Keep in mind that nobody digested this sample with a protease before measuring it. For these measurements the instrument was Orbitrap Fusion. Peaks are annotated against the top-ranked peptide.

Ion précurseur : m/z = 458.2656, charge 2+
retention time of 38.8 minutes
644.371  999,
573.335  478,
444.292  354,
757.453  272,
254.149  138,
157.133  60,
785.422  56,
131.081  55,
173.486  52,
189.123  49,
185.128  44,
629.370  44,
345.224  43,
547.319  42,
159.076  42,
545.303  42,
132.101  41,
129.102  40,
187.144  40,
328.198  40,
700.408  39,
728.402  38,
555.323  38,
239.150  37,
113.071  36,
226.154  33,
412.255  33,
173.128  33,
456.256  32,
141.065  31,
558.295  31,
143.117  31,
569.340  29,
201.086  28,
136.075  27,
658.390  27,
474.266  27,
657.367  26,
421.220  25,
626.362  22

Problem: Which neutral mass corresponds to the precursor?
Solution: Taking the proton mass 1.00728 off the m/z and then multiplying by 2 gives 914.517 Da.

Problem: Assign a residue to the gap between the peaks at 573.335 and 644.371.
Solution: The gap equals 71.036 and corresponds to alanine (A), which has a residue mass of 71.037.

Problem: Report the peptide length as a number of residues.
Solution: It has 9 residues.

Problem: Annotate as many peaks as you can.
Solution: 189.123: y2 +AV | 345.224: y3 +R | 444.292: y4 +V | 573.335: y5 +E | 644.371: y6 +A | 757.453: y7 +L | 159.076: b2 +GT | 328.198: y3-NH3 | 555.323: y5-H2O | 626.362: y6-H2O | 141.065: b2-H2O | 254.149: b3-H2O | 131.081: a2 | 157.133: int LA-CO | 185.128: int LA | 201.086: int AE | 456.256: int AEVR

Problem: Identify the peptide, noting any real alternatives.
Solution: GTLAEVRAV (99%)

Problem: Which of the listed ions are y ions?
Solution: y2, y3, y4, y5, y6 and y7.

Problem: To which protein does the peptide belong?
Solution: N-lysine methyltransferase SMYD2 (SMYD2, Q9NRG4), residues 219 to 227.